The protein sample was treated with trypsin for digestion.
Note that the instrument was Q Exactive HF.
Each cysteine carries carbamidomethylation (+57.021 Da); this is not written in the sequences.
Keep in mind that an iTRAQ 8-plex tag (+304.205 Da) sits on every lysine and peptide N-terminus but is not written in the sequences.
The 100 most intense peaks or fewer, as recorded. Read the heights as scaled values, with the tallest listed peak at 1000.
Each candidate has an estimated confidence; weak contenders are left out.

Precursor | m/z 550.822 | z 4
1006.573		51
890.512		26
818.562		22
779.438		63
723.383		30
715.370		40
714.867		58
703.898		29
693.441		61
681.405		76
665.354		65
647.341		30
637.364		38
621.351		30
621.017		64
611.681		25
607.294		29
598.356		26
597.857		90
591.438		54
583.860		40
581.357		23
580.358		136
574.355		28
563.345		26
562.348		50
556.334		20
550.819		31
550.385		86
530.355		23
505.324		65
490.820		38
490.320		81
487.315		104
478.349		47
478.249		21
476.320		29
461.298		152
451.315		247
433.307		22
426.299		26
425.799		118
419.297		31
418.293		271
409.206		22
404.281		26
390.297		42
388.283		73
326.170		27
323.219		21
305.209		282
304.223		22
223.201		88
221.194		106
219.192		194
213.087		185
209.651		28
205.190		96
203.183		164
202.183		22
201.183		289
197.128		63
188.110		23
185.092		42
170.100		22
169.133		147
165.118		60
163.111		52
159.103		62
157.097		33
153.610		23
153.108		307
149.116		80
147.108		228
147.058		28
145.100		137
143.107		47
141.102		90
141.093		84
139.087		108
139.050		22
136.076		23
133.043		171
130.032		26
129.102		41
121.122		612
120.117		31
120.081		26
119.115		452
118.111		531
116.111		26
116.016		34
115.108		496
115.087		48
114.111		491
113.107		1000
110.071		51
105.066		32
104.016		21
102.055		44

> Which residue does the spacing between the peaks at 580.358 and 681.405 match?
gap=101.047; residue=threonine (T); residue mass=101.048

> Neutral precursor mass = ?
Taking the proton mass 1.00728 off the m/z and then multiplying by 4 gives 2199.259 Da.

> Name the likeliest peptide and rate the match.
LSCPKPDITEK
Chance of being right: 99%
Competing matches: none found

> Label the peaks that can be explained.
102.055: E immonium, 113.107: reporter ion, 114.111: reporter ion, 115.108: reporter ion, 116.111: reporter ion, 118.111: reporter ion, 119.115: reporter ion, 120.117: reporter ion, 121.122: reporter ion, 133.043: C(cam) immonium, 305.209: cleaved tag, 326.170: internal PDI, 390.297: a1, 418.293: b1, 419.297: b1 13C, 433.307: y1-H2O, 451.315: y1, 487.315: b2-H2O, 505.324: b2, 550.819: prec^4, 562.348: y2-H2O, 580.358: y2, 581.357: y2 13C, 597.857: b5^2, 598.356: b5^2 13C, 637.364: a3, 647.341: b3-H2O, 665.354: b3, 681.405: y3, 703.898: b7^2, 1006.573: y6

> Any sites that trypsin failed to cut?
No, none.

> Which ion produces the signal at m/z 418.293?
Identity of m/z 418.293: b1 - the first residue (L), charge 1+.

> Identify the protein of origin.
Actin filament-associated protein 1-like 2 (A0A8C2PNH1), residues 343 to 353; the same sequence is also encoded elsewhere (other genes: 6).

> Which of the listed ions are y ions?
y1, y2, y3 and y6.